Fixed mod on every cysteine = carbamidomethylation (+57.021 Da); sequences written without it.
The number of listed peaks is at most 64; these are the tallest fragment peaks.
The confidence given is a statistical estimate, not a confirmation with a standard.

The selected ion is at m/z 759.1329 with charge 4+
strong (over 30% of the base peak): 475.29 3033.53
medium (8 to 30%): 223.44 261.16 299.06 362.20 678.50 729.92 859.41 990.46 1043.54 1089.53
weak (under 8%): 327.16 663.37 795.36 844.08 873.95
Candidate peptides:
1) GTYGVHDIFVKVKSDNTESMNHVITNK (fairly confident, 90%)
Chemical formula: C132H209N37O43S
Monoisotopic mass: 3032.5026 Da
Mass error: -0.0 ppm
From protein: Putative transcriptional regulator, AsnC family (NVIE_029540, A0A060HW21)
Stretches of unproven order: G1-F9, K11-V12, S14-E18, S19-V23, N26-K27
Fragment ions: [(261.16, "y2"), (362.20, "y3"), (475.29, "y4"), (795.36, "y14^2+"), (859.41, "y15^2+"), (990.46, "b9"), (1043.54, "y9"), (1089.53, "b10"), (3033.53, "prec")]

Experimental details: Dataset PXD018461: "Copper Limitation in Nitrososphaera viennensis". Derived from Nitrososphaera viennensis EN76. Biomass filtered, bead-beating lysis, TRIzol protein extraction, methanol/acetone wash, in-solution Lys-C/trypsin digestion, desalting; 0.5 µg peptides on EASY-Spray C18, label-free DDA HCD on Q Exactive Plus. Recorded for this sample: strain: EN76; material: cells; treatment: copper limitation (TETA chelator); time: 13 days; extract: TRIzol protein extract. The proteins were cleaved with trypsin. Note that the instrument was Q Exactive Plus. Fragment m/z values are singly charged equivalents where a charge could be assigned, and as recorded otherwise.